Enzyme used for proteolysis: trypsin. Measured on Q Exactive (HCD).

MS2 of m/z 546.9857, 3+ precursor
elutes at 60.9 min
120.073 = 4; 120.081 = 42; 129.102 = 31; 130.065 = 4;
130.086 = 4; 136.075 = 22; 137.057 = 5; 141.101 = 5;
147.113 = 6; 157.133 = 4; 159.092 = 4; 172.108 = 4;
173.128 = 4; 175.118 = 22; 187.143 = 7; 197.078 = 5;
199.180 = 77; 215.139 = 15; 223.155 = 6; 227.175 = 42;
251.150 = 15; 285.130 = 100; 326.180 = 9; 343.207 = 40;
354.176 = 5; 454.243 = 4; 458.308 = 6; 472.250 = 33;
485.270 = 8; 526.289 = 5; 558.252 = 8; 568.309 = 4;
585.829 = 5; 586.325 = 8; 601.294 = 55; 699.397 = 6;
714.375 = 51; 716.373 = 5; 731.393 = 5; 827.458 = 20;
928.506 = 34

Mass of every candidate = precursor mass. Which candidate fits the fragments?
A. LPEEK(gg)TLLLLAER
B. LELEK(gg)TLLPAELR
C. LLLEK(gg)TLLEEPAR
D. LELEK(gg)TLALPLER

C. Matched b and y ions: 1 for A, 1 for B, 10 for C and 1 for D.

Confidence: firm
Peak annotations:
172.108  y3 2+
175.118  y1
187.143  int(TL-CO)
199.180  a2
215.139  int(TL)
227.175  b2
326.180  y3-NH3
343.207  y3
454.243  y4-H2O
472.250  y4
485.270  int(LEK(gg))
585.829  y9 2+
601.294  y5
714.375  y6
827.458  y7
928.506  y8